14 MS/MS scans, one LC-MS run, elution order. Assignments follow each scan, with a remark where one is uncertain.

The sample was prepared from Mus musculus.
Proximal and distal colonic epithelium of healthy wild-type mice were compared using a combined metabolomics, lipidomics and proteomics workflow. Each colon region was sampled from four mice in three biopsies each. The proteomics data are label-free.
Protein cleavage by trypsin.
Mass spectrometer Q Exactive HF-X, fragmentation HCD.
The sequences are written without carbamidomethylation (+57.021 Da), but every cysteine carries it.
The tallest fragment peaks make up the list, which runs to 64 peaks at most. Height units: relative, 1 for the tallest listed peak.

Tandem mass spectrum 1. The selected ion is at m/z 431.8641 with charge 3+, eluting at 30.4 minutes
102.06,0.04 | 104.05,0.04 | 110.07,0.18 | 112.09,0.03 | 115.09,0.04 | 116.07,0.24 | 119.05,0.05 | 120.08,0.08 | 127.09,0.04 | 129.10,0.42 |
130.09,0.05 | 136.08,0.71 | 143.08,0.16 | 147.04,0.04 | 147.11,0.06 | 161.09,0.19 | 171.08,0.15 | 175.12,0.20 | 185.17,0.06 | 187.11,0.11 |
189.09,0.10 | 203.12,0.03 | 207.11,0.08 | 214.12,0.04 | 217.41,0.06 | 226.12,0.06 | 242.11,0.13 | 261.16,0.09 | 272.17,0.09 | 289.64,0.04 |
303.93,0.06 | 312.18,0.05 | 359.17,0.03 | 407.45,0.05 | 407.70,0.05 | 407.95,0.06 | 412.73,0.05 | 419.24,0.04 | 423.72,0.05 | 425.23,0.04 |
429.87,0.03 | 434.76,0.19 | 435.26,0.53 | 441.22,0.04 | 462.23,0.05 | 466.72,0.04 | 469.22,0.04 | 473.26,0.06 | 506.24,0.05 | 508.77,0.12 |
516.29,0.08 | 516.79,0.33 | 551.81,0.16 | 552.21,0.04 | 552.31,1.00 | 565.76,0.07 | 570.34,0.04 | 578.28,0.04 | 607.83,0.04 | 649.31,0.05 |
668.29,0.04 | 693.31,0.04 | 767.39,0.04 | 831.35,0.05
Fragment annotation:
ion	m/z
immonium E	102.06
y1-H2O	129.10
y1-NH3	130.09
immonium Y	136.08
y1	147.11
y2	261.16
y9^2	565.76
y5	668.29
y6	831.35
Assignment: YGNKYYEDNK, probability 90%
Mods: none
Protein: NADH dehydrogenase [ubiquinone] 1 alpha subcomplex subunit 12 (Ndufa12, Q7TMF3)

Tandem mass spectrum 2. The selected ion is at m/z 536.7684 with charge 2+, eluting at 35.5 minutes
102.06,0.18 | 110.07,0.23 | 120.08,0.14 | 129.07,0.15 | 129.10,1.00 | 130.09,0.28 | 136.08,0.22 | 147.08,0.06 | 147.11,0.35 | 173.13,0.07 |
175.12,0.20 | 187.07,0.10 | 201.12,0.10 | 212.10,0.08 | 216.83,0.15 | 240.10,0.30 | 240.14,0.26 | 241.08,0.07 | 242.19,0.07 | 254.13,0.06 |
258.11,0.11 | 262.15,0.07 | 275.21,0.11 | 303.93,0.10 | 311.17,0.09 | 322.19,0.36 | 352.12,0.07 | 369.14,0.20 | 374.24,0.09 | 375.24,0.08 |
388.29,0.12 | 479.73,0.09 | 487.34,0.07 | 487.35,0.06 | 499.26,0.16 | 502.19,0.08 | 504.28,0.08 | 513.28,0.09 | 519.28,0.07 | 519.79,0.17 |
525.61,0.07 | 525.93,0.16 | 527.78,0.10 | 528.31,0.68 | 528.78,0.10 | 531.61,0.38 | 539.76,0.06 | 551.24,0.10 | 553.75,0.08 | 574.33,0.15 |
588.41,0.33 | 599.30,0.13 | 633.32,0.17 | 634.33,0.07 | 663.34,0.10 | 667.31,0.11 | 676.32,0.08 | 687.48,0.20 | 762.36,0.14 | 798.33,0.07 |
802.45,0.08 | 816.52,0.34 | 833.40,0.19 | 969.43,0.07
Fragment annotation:
ion	m/z
immonium E	102.06
y1	175.12
b2	240.14
y2	262.15
b3	311.17
y3	375.24
y4	504.28
b5-H2O	551.24
y5	633.32
y6	762.36
y7	833.40
Assignment: (pyro)-QKAEEELSR, probability 90%
Mods: cyclisation to pyroglutamate on the N-terminus
Protein: Desmoplakin (Dsp, E9Q557)

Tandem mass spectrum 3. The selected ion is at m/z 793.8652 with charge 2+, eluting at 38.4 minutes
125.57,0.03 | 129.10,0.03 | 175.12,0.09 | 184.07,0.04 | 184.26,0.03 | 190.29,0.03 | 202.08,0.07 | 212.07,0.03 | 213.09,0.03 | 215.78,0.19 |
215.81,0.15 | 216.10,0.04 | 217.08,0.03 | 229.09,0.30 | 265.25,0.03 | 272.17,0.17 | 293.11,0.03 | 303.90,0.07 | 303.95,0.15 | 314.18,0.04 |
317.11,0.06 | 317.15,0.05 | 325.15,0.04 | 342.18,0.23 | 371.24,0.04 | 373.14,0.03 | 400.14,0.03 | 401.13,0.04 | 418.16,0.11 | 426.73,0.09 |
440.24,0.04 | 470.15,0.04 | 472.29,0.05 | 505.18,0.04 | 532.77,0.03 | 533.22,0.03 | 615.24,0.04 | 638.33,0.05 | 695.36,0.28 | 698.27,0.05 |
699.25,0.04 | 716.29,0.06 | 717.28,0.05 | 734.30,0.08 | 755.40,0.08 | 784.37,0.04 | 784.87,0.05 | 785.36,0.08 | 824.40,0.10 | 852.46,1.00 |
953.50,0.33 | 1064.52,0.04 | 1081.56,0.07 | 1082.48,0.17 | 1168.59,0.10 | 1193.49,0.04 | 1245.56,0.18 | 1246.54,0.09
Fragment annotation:
ion	m/z
y1	175.12
b2-NH3	212.07
b2	229.09
a3	314.18
b3-NH3	325.15
b3	342.18
y3	440.24
y6	695.36
p-H2O^2	784.87
p-NH3^2	785.36
y7	824.40
y9	1082.48
y10	1245.56
Assignment: NNLYEEEPSAQHR, probability 99%
Mods: none
Another precursor seems to contribute: SNDTSQTPPGETVPR [z=2] - b2 202.08, y2 272.17, b3 317.11, y3 371.24, b4 418.16, y4 472.29, b7 734.30, y7 755.40, y8 852.46, y10 1081.56

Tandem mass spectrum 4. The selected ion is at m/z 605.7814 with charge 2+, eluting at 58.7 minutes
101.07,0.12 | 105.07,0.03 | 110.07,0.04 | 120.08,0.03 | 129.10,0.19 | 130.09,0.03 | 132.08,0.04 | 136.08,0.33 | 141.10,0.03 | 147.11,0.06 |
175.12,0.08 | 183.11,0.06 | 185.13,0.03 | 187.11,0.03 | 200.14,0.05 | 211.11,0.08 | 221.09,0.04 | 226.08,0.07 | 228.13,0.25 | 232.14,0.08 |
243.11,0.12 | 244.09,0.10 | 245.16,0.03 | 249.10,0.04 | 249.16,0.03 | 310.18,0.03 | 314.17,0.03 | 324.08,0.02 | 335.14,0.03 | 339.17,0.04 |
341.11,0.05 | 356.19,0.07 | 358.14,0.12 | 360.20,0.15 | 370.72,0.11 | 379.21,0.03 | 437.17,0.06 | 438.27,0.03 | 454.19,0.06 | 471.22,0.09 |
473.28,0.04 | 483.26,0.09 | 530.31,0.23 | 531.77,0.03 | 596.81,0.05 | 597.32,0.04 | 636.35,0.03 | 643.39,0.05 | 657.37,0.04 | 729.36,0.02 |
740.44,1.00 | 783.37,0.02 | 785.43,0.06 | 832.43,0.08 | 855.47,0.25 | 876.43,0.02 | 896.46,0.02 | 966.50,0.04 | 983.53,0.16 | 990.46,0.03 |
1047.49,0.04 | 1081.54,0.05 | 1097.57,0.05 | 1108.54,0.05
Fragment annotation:
ion	m/z
immonium Q	101.07
immonium F	120.08
y1-H2O	129.10
y1-NH3	130.09
immonium Y	136.08
y1	147.11
b2	221.09
y2	310.18
b3	335.14
y5	729.36
y6	876.43
y7	990.46
y8	1047.49
Assignment: YGNFQQYYK, probability 90%
Mods: none
Another precursor seems to contribute: INQDPLGIQGR [z=2] - y1 175.12, b2 228.13, y2 232.14, b3 356.19, y3 360.20, b4 471.22, y4 473.28, y5 530.31, y7 740.44, y8 855.47, y9 983.53, y10 1097.57

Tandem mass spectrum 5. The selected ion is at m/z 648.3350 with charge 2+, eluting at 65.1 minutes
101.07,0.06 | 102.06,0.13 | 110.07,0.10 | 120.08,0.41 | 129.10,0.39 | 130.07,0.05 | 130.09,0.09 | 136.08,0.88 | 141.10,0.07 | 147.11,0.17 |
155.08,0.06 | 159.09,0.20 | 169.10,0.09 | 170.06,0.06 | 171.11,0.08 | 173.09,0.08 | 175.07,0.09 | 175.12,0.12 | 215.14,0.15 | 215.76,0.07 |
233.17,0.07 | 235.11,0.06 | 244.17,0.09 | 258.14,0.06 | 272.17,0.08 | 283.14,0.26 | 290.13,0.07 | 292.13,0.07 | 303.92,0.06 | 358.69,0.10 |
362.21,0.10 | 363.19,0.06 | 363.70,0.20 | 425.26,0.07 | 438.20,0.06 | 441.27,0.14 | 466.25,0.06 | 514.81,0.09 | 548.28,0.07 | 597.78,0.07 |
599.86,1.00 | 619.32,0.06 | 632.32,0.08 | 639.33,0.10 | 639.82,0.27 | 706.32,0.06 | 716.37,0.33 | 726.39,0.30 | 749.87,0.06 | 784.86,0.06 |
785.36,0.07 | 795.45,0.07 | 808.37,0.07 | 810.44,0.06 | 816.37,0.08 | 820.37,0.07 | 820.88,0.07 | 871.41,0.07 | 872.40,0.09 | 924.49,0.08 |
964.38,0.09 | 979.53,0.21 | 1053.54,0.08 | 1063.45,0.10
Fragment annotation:
ion	m/z
immonium Q	101.07
a1	102.06
immonium H	110.07
y1	175.12
a2	215.14
y3	425.26
p-H2O^2	639.33
p-NH3^2	639.82
y6	795.45
b7	871.41
y7	924.49
y8	1053.54
Assignment: ELEEELQHLR, probability 90%
Mods: none
Protein: TATA element modulatory factor (Tmf1, B9EKI3)
Another precursor seems to contribute: YFSGAHEGDVYPAWSQK [z=3] - y1 147.11, y3 362.21, y4 548.28, y5 619.32, y6 716.37, b9 964.38, b10 1063.45

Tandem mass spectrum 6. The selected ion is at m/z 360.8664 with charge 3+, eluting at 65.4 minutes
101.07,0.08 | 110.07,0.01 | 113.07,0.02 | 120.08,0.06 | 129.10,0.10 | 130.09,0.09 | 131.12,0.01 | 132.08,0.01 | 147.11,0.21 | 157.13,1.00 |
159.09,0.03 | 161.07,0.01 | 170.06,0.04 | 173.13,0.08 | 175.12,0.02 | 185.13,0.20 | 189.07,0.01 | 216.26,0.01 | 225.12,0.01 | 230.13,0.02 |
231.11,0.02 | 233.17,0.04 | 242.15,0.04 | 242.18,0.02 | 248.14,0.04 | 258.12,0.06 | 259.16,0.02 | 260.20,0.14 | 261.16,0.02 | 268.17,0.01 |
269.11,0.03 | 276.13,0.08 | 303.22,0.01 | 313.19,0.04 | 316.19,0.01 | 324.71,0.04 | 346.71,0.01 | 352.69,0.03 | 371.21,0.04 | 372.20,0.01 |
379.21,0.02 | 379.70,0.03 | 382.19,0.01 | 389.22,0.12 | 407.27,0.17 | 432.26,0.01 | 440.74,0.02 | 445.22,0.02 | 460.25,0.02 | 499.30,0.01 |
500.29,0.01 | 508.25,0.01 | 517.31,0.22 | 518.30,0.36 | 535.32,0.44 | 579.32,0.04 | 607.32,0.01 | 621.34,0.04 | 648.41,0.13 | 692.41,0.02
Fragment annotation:
ion	m/z
immonium F	120.08
a2	173.13
y1	175.12
y2	303.22
y5^2	346.71
y3	432.26
y7^2	440.74
y4	579.32
y5	692.41
Assignment: SLGMIFEKR, probability 90%
Mods: none
Protein: Ornithine transcarbamylase, mitochondrial (Otc, P11725)

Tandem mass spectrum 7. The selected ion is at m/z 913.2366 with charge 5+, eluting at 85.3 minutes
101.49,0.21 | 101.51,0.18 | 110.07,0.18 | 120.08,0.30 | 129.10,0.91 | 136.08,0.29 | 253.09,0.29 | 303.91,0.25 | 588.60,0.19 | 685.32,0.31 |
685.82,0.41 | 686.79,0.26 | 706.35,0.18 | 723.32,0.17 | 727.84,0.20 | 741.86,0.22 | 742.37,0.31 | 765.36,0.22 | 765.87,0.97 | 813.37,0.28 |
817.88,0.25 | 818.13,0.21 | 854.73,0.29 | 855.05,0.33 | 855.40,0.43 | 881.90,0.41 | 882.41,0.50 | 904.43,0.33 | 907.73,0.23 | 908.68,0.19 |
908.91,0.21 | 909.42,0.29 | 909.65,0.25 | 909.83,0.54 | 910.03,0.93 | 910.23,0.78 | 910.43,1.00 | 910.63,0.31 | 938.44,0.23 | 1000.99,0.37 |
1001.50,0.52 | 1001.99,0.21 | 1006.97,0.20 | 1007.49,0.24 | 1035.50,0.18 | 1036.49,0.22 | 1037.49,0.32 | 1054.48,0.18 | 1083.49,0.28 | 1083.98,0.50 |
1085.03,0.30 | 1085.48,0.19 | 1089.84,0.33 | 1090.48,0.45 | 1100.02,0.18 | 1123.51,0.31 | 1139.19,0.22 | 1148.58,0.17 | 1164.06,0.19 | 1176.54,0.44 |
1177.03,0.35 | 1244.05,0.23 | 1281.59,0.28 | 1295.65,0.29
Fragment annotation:
ion	m/z
immonium H	110.07
immonium F	120.08
y1-H2O	129.10
immonium Y	136.08
internal-PDKTTY	706.35
y13^2	727.84
y15^2	813.37
y23^3	854.73
y16^2	881.90
p-H2O^5	909.65
p-NH3^5	909.83
p-NH3^5 iso1	910.03
p-NH3^5 iso2	910.23
p-NH3^5 iso3	910.43
y17^2	938.44
b17^2	1000.99
b17^2 iso1	1001.50
b9	1035.50
y9	1036.49
y19^2	1054.48
y29^3	1089.84
y10	1123.51
b10	1148.58
y21^2	1176.54
y23^2	1281.59
b11	1295.65
Assignment: KVVSCLSTCIFPDKTTYPIDETMIHNGPPHSSNFGYSYAK, probability 90%
Mods: only the fixed ones
Protein: GDP-L-fucose synthase (Gfus, P23591)

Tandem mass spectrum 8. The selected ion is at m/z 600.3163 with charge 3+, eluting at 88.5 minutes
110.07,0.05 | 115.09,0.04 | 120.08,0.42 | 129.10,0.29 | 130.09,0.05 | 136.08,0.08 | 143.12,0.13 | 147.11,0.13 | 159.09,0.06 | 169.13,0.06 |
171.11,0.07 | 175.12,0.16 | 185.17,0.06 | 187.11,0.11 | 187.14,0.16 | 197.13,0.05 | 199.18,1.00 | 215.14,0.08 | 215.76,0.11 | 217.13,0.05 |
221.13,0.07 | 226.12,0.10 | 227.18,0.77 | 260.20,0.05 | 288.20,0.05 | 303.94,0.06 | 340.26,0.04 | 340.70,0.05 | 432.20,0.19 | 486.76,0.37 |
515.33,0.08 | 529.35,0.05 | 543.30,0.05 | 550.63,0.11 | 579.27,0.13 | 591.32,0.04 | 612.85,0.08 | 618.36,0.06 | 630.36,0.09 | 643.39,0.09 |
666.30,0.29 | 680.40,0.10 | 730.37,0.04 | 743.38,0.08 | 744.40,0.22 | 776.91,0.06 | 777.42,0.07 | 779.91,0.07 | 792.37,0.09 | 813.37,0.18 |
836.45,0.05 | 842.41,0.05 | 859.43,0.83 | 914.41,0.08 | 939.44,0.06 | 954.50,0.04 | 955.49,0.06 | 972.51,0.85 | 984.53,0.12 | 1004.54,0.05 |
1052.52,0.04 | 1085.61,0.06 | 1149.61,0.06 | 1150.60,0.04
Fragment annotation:
ion	m/z
immonium F	120.08
y1	175.12
b2-H2O	226.12
y3	432.20
y4	579.27
y5	666.30
y6	813.37
y7	914.41
Assignment: DKKLPVGFTFSFPCR, probability 90%
Mods: only the fixed ones
Protein: Hexokinase-1 (Hk1, P17710)

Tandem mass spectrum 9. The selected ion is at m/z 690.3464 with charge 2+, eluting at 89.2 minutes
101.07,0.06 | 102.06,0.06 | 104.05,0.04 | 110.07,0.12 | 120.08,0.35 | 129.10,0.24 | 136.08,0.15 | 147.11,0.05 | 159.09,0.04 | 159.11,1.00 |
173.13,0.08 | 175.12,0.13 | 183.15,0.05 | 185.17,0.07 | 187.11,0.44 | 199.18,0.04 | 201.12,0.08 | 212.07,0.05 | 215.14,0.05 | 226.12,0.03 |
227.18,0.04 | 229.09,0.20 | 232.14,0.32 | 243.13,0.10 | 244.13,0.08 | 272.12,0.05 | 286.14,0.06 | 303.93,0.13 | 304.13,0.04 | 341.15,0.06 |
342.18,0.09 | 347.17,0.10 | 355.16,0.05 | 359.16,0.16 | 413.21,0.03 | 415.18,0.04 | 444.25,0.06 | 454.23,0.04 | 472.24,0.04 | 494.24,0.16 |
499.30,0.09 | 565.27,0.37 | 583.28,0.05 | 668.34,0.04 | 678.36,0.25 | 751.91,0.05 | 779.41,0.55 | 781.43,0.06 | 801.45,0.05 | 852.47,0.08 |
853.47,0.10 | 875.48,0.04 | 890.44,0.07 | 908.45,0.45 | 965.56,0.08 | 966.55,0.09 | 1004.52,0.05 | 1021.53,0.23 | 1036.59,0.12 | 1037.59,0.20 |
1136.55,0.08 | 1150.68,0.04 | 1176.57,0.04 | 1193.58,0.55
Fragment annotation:
ion	m/z
immonium E	102.06
immonium F	120.08
a2	159.11
y1	175.12
b2	187.11
internal-TL	215.14
b3-H2O	226.12
y2	232.14
internal-LE	243.13
b3	244.13
internal-VGD	272.12
internal-GDL	286.14
b4-H2O	341.15
y3	347.17
b4	359.16
internal-GDLE	415.18
a5	444.25
b5-H2O	454.23
b5	472.24
y4	494.24
y5	565.27
b6-H2O	583.28
y6	678.36
y7	779.41
y8-H2O	890.44
y8	908.45
y9	1021.53
y10	1136.55
y11	1193.58
Assignment: SVGDLETLAFDGR, probability 99%
Mods: none
Protein: Agrin (Agrn, A2ASQ1)

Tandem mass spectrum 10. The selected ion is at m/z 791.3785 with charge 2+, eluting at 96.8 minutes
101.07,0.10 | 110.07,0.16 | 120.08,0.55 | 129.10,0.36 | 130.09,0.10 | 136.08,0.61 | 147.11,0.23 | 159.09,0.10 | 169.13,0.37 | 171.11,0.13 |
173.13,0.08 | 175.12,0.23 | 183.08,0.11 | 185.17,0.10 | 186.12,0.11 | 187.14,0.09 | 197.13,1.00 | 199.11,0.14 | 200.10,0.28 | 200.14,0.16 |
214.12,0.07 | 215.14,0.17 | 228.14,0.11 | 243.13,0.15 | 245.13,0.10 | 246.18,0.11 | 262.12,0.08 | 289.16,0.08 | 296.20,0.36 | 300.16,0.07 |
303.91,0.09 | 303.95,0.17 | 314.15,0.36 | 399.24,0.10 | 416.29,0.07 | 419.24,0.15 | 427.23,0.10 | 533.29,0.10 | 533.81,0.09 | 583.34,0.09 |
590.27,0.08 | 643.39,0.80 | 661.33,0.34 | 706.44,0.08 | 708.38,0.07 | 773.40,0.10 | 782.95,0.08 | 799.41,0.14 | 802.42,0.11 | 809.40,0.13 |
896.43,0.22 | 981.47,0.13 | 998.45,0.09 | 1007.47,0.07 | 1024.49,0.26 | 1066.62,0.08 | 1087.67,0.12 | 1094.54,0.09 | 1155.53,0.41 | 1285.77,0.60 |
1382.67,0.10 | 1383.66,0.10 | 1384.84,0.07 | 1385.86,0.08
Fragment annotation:
ion	m/z
immonium Q	101.07
immonium F	120.08
y1	175.12
b2-NH3	183.08
b2	200.10
b3	314.15
a4	399.24
y3	419.24
b4	427.23
y4	533.29
y6	809.40
y7	896.43
y8-NH3	1007.47
y8	1024.49
y9	1155.53
y11	1382.67
Assignment: AQNIMQSFENPFR, probability 99%
Mods: none
Protein: Exosome complex component 10 (Exosc10, P56960)

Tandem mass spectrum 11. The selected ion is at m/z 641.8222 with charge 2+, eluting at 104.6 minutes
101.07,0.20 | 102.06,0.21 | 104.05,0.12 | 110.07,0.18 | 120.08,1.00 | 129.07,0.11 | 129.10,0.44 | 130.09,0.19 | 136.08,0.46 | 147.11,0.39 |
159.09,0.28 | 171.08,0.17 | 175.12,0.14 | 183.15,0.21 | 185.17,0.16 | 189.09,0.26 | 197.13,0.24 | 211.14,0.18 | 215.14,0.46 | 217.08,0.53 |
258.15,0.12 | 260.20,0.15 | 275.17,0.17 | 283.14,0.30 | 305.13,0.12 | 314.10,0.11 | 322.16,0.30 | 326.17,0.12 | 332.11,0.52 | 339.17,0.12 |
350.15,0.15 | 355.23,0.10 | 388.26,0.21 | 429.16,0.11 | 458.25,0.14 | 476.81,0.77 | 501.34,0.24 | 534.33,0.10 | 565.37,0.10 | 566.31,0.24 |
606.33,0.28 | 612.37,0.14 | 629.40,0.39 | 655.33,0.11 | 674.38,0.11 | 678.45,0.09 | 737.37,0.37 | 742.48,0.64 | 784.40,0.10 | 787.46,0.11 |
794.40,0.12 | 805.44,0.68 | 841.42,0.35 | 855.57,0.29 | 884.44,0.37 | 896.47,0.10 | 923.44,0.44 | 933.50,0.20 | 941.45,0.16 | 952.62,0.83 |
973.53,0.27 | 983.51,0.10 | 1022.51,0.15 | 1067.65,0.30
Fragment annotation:
ion	m/z
immonium Q	101.07
immonium F	120.08
immonium Y	136.08
immonium W	159.09
y1	175.12
a2	322.16
b2	350.15
y7-H2O^2	458.25
y6	805.44
y7	933.50
Assignment: WYQPWSFLR, probability 90%
Mods: none
Protein: Small G protein signaling modulator 3 (Sgsm3, Q8VCZ6)
Another precursor seems to contribute: TDDPLLQLLQK [z=2] - y1 147.11, b2 217.08, y2 275.17, b3 332.11, y3 388.26, b4 429.16, y4 501.34, y5 629.40, b6 655.33, y6 742.48, y7 855.57, b8 896.47, y8 952.62, y9 1067.65

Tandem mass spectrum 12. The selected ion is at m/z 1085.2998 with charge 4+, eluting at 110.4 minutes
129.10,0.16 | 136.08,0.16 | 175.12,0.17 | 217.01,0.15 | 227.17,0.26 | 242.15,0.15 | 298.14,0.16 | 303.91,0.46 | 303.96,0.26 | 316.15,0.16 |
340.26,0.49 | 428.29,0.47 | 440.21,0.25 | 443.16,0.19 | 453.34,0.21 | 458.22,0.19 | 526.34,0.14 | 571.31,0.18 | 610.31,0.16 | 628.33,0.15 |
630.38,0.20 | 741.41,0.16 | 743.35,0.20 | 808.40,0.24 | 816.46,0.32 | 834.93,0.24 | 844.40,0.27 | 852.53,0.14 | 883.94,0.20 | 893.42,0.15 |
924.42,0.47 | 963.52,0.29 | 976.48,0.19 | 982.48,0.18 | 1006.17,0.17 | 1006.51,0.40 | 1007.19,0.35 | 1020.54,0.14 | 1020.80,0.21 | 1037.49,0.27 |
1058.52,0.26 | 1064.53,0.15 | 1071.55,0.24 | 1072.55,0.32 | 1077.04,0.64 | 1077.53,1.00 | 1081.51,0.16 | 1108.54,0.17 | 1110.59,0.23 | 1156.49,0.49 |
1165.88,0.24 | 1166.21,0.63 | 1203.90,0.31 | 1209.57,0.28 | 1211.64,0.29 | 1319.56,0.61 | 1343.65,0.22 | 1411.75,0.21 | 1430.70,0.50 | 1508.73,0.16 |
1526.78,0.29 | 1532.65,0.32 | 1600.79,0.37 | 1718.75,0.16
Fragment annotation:
ion	m/z
y1	175.12
b15^2	834.93
y8	924.42
b27^3	982.48
b28^3	1006.17
b28^3 iso1	1006.51
y9	1037.49
b30^3	1077.53
y10	1108.54
y11	1209.57
b28^2	1508.73
Assignment: RAALPSHVVTM(ox)LDNFPTNLHPMSQLSAAITALNSESNFAR, probability 55%
Another precursor seems to contribute: EISQLGISGDITLTSANHAMI [z=2] - b4 458.22, b5 571.31, b6 628.33, b7 741.41, y7 743.35, y10 1058.52, y13 1343.65, y14 1430.70, y16 1600.79

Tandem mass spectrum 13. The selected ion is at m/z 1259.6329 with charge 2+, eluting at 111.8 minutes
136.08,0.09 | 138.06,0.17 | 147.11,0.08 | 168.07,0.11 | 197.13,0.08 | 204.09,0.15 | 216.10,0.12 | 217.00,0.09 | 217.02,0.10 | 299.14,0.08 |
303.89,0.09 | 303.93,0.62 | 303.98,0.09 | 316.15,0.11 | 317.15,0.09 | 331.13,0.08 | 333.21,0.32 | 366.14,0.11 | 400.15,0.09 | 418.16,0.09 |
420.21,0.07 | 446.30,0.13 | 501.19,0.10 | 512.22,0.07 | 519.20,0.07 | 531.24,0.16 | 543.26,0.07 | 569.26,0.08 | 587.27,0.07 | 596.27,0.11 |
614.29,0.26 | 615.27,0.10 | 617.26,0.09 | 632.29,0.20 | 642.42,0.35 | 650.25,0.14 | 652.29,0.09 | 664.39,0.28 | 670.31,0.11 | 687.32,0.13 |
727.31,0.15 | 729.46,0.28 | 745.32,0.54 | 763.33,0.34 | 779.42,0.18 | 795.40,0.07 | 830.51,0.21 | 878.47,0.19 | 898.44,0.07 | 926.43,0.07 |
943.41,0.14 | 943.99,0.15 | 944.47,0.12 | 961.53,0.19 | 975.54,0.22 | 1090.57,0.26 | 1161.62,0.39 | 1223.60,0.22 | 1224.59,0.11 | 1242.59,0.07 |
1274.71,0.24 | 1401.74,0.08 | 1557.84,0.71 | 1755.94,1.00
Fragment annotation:
ion	m/z
y1	147.11
internal-PV	197.13
internal-SQ	216.10
b3	316.15
internal-SQT	317.15
internal-DSQ	331.13
y3	333.21
internal-SDSQ	418.16
y4	446.30
b5	531.24
b6-H2O	614.29
b6	632.29
y6	642.42
y7	729.46
b7-H2O	745.32
b7	763.33
y14^2	779.42
y16^2	878.47
b9-H2O	943.41
y17^2	943.99
y10	1090.57
y11	1161.62
y12	1274.71
y14	1557.84
y16	1755.94
Assignment: LSDSQTMPTPWLAEMTSPVISVK, probability 99%
Mods: none
Protein: Coxsackievirus and adenovirus receptor homolog (Cxadr, P97792)

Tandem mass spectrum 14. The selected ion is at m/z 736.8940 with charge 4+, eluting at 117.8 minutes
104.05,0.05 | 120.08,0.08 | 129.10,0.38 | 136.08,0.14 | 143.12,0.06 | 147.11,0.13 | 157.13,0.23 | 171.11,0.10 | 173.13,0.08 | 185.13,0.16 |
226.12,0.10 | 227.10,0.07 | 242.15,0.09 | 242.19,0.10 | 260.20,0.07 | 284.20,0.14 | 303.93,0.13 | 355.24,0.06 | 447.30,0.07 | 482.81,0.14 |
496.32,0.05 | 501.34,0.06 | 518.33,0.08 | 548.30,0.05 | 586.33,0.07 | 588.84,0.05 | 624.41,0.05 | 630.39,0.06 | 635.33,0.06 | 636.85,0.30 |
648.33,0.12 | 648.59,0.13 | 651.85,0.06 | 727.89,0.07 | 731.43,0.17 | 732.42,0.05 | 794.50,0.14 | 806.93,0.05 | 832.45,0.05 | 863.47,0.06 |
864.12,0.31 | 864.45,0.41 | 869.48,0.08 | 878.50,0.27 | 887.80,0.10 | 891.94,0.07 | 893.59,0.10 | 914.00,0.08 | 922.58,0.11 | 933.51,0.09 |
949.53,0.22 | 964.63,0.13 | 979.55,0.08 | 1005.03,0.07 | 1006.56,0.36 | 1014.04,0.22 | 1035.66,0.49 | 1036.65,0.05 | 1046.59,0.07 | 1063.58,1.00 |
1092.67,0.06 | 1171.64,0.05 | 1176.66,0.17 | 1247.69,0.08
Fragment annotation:
ion	m/z
immonium M	104.05
immonium F	120.08
y1-H2O	129.10
a2	143.12
y1	147.11
b2	171.11
b3	284.20
b4	355.24
y4	548.30
y5	635.33
y23^3	887.80
y15^2	891.94
y17^2	1005.03
Assignment: LGIAPQIQDLLGKVDFTEEEISNMRK, probability 90%
Mods: none
Protein: Ras GTPase-activating-like protein IQGAP2 (Iqgap2, Q3UQ44)
Another precursor seems to contribute: IKPTALIGVAAIGGAFTEQILK [z=3] - b2 242.19, y2 260.20, y4 501.34, b6 624.41, y5 630.39, y6 731.43, y7 878.50, b9 893.59, b10 964.63, y9 1006.56, b11 1035.66, y10 1063.58, y11 1176.66